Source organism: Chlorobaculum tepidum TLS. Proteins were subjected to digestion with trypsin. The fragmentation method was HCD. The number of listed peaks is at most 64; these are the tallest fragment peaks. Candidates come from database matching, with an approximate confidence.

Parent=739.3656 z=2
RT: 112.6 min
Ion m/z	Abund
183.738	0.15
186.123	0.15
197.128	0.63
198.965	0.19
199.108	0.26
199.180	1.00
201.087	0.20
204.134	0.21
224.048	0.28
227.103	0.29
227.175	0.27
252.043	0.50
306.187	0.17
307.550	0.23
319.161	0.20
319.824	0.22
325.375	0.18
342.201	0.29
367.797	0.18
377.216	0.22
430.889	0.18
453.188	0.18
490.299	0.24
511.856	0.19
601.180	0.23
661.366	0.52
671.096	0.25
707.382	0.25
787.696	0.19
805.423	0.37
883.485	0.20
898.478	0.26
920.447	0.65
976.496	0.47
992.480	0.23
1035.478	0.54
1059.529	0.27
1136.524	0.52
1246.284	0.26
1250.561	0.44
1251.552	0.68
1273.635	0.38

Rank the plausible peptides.
ILDTN[+0.9840]DEWITTR 99%

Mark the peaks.
199.18 -> a2, 1251.55 -> y10, 920.45 -> y7, 1035.48 -> y8, 1136.52 -> y9, 805.42 -> y6, 342.20 -> b3, 227.18 -> b2, 490.30 -> y4, 377.22 -> y3

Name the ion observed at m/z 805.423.
m/z 805.423 is identified as y6, representing the last 6 residues (EWITTR), charge 1+.